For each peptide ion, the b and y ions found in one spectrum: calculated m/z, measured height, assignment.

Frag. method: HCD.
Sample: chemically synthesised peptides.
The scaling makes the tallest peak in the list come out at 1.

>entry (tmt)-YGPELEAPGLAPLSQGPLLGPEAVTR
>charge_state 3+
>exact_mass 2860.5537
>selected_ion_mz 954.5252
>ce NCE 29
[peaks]
	989.514,"1.000" b7+
	1327.710,"0.870" b11+
	729.389,"0.800" y7+
	1534.859,"0.600" y15+
	1109.631,"0.580" y11+
	1052.610,"0.440" y10+
	918.477,"0.380" b6+
	1256.672,"0.310" b10+
	767.933,"0.250" y15++
	1143.588,"0.250" b9+
	1324.722,"0.210" y13+
	842.473,"0.170" y8+
	672.367,"0.160" y6+
	789.434,"0.150" b5+
	1237.690,"0.140" y12+
	676.350,"0.130" b4+
	1605.896,"0.080" y16+
	1537.846,"0.070" b13+
	526.809,"0.060" y10++
	937.031,"0.060" y19++
	175.119,"0.050" y1+
	276.167,"0.050" y2+
	446.272,"0.050" y4+
	803.452,"0.050" y16++
	1437.806,"0.050" y14+
	1752.937,"0.040" b15+
	1809.958,"0.040" b16+
	375.235,"0.030" y3+
	393.234,"0.030" b1+
	450.255,"0.030" b2+
	955.557,"0.030" y9+
	1624.878,"0.030" b14+
	555.319,"0.020" y11++
	662.865,"0.020" y13++
	619.349,"0.010" y12++

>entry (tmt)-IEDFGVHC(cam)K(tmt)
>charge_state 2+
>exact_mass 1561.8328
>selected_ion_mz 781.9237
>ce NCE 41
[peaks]
	587.324,"1.000" b3+
	791.414,"0.850" b5+
	536.306,"0.720" y2+
	673.365,"0.670" y3+
	376.276,"0.590" y1+
	890.482,"0.550" b6+
	343.254,"0.310" b1+
	472.297,"0.310" b2+
	976.524,"0.260" y6+
	829.455,"0.140" y5+
	734.392,"0.130" b4+
	1027.541,"0.110" b7+

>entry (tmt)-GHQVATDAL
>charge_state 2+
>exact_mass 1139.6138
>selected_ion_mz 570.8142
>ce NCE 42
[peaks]
	424.251,"1.000" b2+
	552.309,"0.695" b3+
	326.192,"0.492" b4++
	361.711,"0.203" b5++
	651.378,"0.186" b4+
	132.102,"0.119" y1+
	203.139,"0.102" y2+
	287.192,"0.102" b1+
	469.748,"0.068" b7++
	722.415,"0.068" b5+
	938.489,"0.051" b7+
	412.235,"0.017" b6++

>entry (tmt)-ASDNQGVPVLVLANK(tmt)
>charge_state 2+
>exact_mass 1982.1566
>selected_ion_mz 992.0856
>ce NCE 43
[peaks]
	802.389,"1.000" b6+
	503.266,"0.920" b3+
	901.458,"0.510" b7+
	490.319,"0.400" y2+
	745.368,"0.400" b5+
	376.276,"0.390" y1+
	561.356,"0.390" y3+
	301.207,"0.360" b1+
	674.440,"0.320" y4+
	617.309,"0.290" b4+
	1082.714,"0.180" y8+
	388.239,"0.170" b2+
	773.508,"0.130" y5+
	886.592,"0.100" y6+
	1097.579,"0.090" b9+
	998.510,"0.050" b8+
	1210.663,"0.050" b10+
	1238.803,"0.020" y10+
	1309.731,"0.020" b11+
	985.661,"0.010" y7+